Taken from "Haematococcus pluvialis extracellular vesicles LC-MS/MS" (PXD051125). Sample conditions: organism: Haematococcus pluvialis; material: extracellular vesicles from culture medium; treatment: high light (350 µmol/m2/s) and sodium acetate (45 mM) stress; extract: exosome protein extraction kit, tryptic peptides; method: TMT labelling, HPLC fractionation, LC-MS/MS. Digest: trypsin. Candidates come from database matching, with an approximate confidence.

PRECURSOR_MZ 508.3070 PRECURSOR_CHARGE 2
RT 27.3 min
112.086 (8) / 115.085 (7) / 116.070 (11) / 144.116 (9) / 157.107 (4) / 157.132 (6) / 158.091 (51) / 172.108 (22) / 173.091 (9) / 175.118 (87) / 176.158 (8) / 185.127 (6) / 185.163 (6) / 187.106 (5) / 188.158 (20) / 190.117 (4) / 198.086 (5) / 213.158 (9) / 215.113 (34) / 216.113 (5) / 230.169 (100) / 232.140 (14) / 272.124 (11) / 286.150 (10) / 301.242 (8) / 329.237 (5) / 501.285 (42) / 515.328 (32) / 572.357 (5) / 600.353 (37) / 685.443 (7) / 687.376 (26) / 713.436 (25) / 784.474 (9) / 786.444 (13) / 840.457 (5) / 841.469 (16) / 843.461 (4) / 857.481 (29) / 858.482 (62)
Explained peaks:
  175.118 y1 +R
  232.140 y2 +G
  515.328 y5 +VLA
  687.376 y7 +GD
  329.237 b1 +(tmt)-V
  501.285 b3 +GD
  600.353 b4 +V
  713.436 b5 +L
  784.474 b6 +A
  157.107 y1-H2O
  158.091 y1-NH3
  215.113 y2-NH3
  286.150 y3-NH3
  301.242 a1
  572.357 a4
  685.443 a5
  157.132 internal LA-CO
  185.127 internal LA
  185.163 internal VL-CO
  213.158 internal VL
  272.124 internal GDV
  112.086 immonium R-NH3
  230.169 tag ion
  216.113 y2-NH3 M+1
Putative IDs:
1. (tmt)-VGDVLAGR - 0.99
Calculated mass: 1014.6025 Da
Matched intensity: 71%
Backbone bonds with an ion: 6 of 7
Cleavage: one end was not made by the enzyme
Order not fixed by the main ion series: G2-D3